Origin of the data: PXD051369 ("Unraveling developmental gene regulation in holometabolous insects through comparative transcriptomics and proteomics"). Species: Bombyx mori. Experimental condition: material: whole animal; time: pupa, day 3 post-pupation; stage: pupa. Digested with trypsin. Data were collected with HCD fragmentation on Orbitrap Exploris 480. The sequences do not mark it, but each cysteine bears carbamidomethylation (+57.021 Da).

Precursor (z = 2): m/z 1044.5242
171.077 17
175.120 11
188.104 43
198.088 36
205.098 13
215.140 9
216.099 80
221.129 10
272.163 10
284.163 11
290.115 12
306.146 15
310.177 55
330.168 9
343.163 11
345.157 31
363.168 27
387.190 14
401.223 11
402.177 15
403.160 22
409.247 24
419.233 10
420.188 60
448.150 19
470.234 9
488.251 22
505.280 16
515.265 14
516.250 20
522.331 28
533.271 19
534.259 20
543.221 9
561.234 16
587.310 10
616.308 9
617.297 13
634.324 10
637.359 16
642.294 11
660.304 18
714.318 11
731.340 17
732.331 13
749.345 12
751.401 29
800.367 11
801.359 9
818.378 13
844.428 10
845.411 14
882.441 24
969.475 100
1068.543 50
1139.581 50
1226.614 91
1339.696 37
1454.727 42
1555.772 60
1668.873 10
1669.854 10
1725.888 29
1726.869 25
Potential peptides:
1) NTFGLTDLSAVSMNDLVYK: 0.99
Theoretical neutral mass: 2087.0245 Da
Matched intensity: 81%
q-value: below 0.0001
Source protein: Sphingomyelin phosphodiesterase (A0A8R1WGR6)
Protein positions: 576-594
Neutral mass: 2087.034 Da
Order taken from the database: N1-T2, Y18-K19
Annotation:
* 310.177 = y2
* 409.247 = y3
* 522.331 = y4
* 637.359 = y5
* 751.401 = y6
* 882.441 = y7
* 969.475 = y8
* 1068.543 = y9
* 1139.581 = y10
* 1226.614 = y11
* 1339.696 = y12
* 1454.727 = y13
* 1555.772 = y14
* 1725.888 = y16
* 216.099 = b2
* 363.168 = b3
* 420.188 = b4
* 533.271 = b5
* 634.324 = b6
* 749.345 = b7
* 198.088 = b2-H2O
* 345.157 = b3-H2O
* 402.177 = b4-H2O
* 403.160 = b4-NH3
* 515.265 = b5-H2O
* 516.250 = b5-NH3
* 616.308 = b6-H2O
* 617.297 = b6-NH3
* 731.340 = b7-H2O
* 844.428 = b8-H2O
* 845.411 = b8-NH3
* 188.104 = a2
* 505.280 = a5
* 205.098 = FG internal
* 215.140 = LT internal
* 272.163 = GLT internal
* 306.146 = TFG internal
* 330.168 = LTD internal
* 343.163 = NDL internal
* 387.190 = GLTD internal
* 419.233 = TFGL internal
* 448.150 = SMND internal